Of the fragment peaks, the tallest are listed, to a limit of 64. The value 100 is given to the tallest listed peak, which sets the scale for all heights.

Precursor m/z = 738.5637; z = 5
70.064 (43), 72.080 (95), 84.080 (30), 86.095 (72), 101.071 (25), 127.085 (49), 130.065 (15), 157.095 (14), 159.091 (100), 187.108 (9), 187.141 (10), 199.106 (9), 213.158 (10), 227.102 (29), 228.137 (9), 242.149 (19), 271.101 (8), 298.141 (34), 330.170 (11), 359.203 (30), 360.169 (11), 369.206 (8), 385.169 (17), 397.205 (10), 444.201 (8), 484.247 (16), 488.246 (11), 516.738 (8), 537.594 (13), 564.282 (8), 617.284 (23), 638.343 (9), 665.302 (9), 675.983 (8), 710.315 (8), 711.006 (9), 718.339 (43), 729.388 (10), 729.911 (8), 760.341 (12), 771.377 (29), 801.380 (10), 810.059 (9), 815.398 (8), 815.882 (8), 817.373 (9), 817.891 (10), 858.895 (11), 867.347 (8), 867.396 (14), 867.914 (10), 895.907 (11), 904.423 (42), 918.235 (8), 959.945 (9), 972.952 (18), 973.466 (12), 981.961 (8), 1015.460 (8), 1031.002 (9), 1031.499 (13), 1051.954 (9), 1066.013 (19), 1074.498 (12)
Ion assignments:
  70.064 immonium P
  72.080 immonium V
  86.095 immonium L/I
  101.071 immonium Q
  159.091 immonium W
  187.108 int VS
  187.141 a2
  199.106 int PE-CO
  213.158 int VL
  227.102 int PE
  242.149 int LQ
  298.141 int PEA
  359.203 y3
  385.169 int SPEA
  397.205 int PEAV
  444.201 y7-NH3²⁺
  488.246 y4
  516.738 y8²⁺
  564.282 y9-H2O²⁺
  617.284 y5
  665.302 b12-H2O²⁺
  718.339 y6
  760.341 b14²⁺
  771.377 y13²⁺
  867.396 b16²⁺
  895.907 b17²⁺
  904.423 y7
  972.952 b18-NH3²⁺
  1015.460 y8-NH3
  1031.002 b19²⁺
  1031.499 b19²⁺ M+1
  1066.013 b20-NH3²⁺
  1074.498 b20²⁺
Rank 1: TLIHGEDDEHSLDGITGK(carb)VSPEAVLQWTEEPSR
Reliability: tentative
Observed mass: 3687.782 Da

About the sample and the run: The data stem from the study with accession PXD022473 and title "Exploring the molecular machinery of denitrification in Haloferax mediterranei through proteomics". Organism(s): Haloferax mediterranei ATCC 33500. The proteins were cleaved with trypsin. Peptide fragmentation: CID.